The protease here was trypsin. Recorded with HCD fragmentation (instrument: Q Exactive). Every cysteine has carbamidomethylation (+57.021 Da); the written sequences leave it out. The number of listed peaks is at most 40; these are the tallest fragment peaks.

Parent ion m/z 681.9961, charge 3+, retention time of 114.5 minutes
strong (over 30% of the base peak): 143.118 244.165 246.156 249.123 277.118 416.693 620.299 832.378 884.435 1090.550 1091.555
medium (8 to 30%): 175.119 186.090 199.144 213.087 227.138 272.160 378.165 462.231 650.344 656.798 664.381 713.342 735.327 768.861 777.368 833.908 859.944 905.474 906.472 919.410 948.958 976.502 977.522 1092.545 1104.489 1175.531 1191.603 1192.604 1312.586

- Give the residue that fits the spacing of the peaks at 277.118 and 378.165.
  The difference is 101.047, which corresponds to threonine (T), residue mass 101.048.

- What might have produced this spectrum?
  FETLQLHAGQSPDSATN[+0.9840]AR (very high)

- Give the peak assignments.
  y1+ 175.12; y2+ 246.16; y4+ 462.23; y6+ 620.30; y7+ 735.33; y8+ 832.38; y8++ 416.69; y9+ 919.41; y11+ 1104.49; y12+ 1175.53; y13+ 1312.59; y13++ 656.80; y14++ 713.34; y15++ 777.37; y16++ 833.91; y17++ 884.44; y18++ 948.96; b2+ 277.12; b3+ 378.17; y15-NH3++ 768.86; a2+ 249.12; internal PD 213.09

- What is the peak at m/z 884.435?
  Ion y17++ is the peak at m/z 884.435: the last 17 residues (TLQLHAGQSPDSATNAR), charge 2+.

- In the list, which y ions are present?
  y1, y2, y4, y6, y7, y8, y9, y11, y12, y13, y14, y15, y16, y17 and y18.

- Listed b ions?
  b2 and b3.

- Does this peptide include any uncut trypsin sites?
  No site was missed.